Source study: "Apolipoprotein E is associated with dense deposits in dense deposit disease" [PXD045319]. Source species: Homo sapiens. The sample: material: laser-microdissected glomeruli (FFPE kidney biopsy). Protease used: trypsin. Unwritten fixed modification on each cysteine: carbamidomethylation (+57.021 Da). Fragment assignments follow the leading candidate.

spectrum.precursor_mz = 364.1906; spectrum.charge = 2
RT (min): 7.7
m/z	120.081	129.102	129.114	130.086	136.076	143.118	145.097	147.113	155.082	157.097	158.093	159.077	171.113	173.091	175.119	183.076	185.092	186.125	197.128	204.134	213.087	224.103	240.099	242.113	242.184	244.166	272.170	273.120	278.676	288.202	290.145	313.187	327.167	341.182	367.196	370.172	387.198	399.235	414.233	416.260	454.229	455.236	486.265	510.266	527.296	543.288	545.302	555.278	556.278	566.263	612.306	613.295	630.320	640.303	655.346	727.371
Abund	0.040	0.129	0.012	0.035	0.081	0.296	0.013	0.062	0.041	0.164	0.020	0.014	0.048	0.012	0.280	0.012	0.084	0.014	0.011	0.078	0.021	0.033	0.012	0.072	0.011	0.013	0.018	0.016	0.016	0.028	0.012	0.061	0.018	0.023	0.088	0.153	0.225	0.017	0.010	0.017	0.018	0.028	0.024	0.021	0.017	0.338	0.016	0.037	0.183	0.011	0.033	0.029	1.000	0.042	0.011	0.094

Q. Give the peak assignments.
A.
| m/z | ion |
|---|---|
| 175.119 | y1 +R |
| 290.145 | y2 +D |
| 387.198 | y3 +P |
| 486.265 | y4 +V |
| 543.288 | y5 +G |
| 630.320 | y6 +S |
| 185.092 | b2 +PS |
| 242.113 | b3 +G |
| 341.182 | b4 +V |
| 158.093 | y1-NH3 |
| 273.120 | y2-NH3 |
| 370.172 | y3-NH3 |
| 612.306 | y6-H2O |
| 613.295 | y6-NH3 |
| 224.103 | b3-H2O |
| 157.097 | a2 |
| 313.187 | a4 |
| 727.371 | p |
| 197.128 | internal VP |
| 213.087 | internal PD |
| 129.114 | immonium R |

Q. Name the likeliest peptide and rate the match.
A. PSGVPDR
Match probability: 90%
Also possible: n/a